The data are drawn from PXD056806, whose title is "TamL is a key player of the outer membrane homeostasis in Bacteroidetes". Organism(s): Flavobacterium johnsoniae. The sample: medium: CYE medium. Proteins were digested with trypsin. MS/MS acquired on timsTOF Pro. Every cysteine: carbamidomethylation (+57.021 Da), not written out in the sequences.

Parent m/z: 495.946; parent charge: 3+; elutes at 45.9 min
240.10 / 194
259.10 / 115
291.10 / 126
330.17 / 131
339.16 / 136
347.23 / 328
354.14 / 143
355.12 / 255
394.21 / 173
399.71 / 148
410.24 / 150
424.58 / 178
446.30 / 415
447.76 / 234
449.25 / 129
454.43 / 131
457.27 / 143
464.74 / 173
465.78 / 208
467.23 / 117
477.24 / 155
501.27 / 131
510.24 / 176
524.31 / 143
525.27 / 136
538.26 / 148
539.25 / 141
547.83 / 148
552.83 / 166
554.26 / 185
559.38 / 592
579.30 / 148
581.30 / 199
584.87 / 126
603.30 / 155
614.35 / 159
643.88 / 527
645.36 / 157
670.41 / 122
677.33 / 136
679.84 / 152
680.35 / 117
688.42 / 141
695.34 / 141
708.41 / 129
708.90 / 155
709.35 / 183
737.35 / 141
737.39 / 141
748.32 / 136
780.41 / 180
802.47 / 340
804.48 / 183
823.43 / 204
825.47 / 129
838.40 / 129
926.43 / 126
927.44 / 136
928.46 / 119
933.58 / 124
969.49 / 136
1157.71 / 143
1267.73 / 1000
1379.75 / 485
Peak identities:
347.23  y3 +SLK
446.30  y4 +V
559.38  y5 +L
688.42  y6 +E
802.47  y7 +N
465.78  y8^2 +K
399.71  b7^2
927.44  b8 +E
670.41  y6-H2O
457.27  y8-NH3^2
1267.73  y11-H2O
538.26  b5-H2O
539.25  b5-NH3
780.41  b7-H2O
Assignment: AEQNLKNELVSLK
How sure: very high
Molecular formula: C64H112N18O22; Monoisotopic mass: 1484.8199 Da; Share of listed intensity explained: 33%; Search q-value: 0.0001; From protein: Outer membrane protein, cobalt-zinc-cadmium efflux system (SAMN05444388_11472, A0A1M5UNJ6); Residues: 198-210